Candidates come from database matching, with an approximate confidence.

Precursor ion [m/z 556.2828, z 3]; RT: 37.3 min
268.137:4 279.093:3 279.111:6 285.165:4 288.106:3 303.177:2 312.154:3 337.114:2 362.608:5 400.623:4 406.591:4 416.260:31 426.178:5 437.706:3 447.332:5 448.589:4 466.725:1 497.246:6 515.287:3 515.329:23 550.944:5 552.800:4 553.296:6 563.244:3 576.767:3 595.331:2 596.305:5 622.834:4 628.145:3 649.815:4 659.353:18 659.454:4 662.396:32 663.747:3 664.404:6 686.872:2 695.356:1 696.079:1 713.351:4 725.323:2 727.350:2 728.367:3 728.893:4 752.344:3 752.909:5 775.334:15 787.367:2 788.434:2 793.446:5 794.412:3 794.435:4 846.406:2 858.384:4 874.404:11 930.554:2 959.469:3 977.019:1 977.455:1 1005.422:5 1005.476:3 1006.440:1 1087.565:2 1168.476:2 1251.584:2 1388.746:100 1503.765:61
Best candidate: YDAGRPDVMFVIQR
Estimated confidence: 0.99
Mods: none
Calculated mass: 1665.8297 Da
Share of listed intensity explained: 67%
Bond coverage: 10 of 13
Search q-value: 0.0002
From protein: Cobaltochelatase subunit CobS (CCNA_03115, A0A0H3CCB1)
Residues: 150-163
Organism: Caulobacter vibrioides
Measured neutral mass: 1665.827 Da
Residues whose order the peaks leave open: G4-R5, P6-D7, Q13-R14
Assignments: 303.177: y2, 416.260: y3, 515.329: y4, 662.396: y5, 793.446: y6, 552.800: y9^2, 659.353: y11^2, 1388.746: y12, 1503.765: y13, 279.093: b2, 775.334: b7, 874.404: b8, 437.706: b8^2, 576.767: b10^2, 1251.584: b11, 285.165: y2-18, 1087.565: y9-17, 846.406: a8, 312.154: PDV internal

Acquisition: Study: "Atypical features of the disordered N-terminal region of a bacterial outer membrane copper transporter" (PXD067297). The biological material was derived from Caulobacter vibrioides NA1000. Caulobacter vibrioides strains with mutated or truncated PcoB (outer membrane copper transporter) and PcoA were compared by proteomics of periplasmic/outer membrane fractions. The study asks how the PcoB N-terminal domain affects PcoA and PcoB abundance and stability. The sample: strain: NA1000; medium: PYE. Protease used: trypsin. Data were collected on timsTOF Pro.